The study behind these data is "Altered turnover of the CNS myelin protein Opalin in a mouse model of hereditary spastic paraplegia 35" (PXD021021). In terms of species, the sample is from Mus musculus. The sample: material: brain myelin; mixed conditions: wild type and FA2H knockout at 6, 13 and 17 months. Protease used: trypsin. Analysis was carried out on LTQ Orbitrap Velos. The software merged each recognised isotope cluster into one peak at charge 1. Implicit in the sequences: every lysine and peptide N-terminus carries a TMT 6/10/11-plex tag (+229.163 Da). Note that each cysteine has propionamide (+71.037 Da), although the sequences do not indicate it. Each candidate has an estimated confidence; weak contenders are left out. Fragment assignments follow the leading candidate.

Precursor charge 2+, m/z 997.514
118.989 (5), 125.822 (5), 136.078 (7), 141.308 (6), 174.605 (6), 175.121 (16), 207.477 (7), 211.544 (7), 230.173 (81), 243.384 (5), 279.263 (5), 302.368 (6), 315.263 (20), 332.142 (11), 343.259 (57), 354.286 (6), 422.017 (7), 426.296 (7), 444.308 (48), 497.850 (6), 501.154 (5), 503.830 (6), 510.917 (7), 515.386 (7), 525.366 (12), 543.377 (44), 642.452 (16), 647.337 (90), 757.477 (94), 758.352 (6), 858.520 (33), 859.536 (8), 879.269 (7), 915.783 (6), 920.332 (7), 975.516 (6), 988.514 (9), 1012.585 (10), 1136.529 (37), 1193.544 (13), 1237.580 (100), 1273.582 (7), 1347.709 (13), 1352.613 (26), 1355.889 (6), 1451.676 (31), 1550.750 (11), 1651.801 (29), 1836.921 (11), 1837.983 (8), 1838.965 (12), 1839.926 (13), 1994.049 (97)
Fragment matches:
136.078	imm. Y
175.121	y1
230.173	whole tag
315.263	a1
332.142	y2-NH3
343.259	b1
426.296	b2-H2O
444.308	b2
515.386	a3
525.366	b3-H2O
543.377	b3
642.452	b4
647.337	y5
757.477	b5
858.520	b6
988.514	precursor-H2O++
1136.529	y10
1237.580	y11
1347.709	b11
1352.613	y12
1451.676	y13
1550.750	y14
1651.801	y15
1994.049	precursor
Leading candidate: LTVVDTPGYGDAINCR, very strong, 99%
Mods: only the fixed ones
Molecular formula: C83[13C]4H141N22[15N]O28S
Theoretical neutral mass: 1993.0142 Da
Share of listed intensity explained: 81%
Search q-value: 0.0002
From protein: Septin-2 (Septin2, P42208)
Residues: 97-112
Taxon: Mus musculus
Precursor neutral mass: 1993.013 Da
Order not fixed by the main ion series: P7-D11, A12-C15